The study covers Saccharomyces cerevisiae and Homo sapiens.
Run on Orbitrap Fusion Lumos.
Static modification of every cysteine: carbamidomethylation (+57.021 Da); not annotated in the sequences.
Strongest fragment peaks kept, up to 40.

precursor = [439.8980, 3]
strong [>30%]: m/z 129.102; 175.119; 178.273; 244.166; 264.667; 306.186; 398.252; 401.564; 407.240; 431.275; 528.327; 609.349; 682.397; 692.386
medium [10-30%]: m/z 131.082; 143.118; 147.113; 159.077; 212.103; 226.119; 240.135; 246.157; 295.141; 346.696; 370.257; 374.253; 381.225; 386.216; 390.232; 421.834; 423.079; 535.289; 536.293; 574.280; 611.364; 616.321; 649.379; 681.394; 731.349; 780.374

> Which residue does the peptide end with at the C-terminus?
Arginine, symbol R.

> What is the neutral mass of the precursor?
It is 1316.672 Da, since (m/z − 1.00728) × 3 gives that value.

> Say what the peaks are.
y1 175.119, PN internal 212.103, y2 246.157, y5 2+ 264.667, y6-H3PO4 2+ 306.186, b7-H3PO4 2+ 346.696, a4 370.257, y3 374.253, b4-NH3 381.225, b4 398.252, p-H3PO4 3+ 407.240, y4 431.275, y5 528.327, b6 609.349, y6-H3PO4 611.364, b7-H3PO4 692.386

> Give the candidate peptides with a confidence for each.
* RGLAPNT(ph)PGKAR (firm)

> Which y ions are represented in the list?
y1, y2, y3, y4 and y5.

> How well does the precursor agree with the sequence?
Computed m/z 439.8978, giving +0.6 ppm error.